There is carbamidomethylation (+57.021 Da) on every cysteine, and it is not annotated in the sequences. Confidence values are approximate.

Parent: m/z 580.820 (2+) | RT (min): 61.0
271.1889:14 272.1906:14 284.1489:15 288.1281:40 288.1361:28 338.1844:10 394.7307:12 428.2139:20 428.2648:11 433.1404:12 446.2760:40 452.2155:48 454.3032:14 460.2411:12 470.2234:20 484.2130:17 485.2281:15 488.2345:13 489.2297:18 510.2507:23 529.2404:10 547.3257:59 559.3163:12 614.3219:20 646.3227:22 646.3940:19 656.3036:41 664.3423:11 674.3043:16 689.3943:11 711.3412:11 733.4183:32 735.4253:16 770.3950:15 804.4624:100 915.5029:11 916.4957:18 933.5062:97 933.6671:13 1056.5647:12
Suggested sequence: NIEASVTWLK (99%)
Modified residues: none
Calculated mass: 1159.6237 Da
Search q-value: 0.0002
Neutral mass: 1159.625 Da
Order not shown by the fragments: N1-I2, W8-K10
Annotation: 288.1361 is int. TW | 428.2139 is b4 | 428.2648 is y3-H2O | 446.2760 is y3 | 547.3257 is y4 | 614.3219 is b6 | 646.3940 is y5 | 733.4183 is y6 | 804.4624 is y7 | 915.5029 is y8-H2O | 933.5062 is y8

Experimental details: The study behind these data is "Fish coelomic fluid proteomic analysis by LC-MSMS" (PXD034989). Protease: trypsin. These spectra were measured on timsTOF Pro.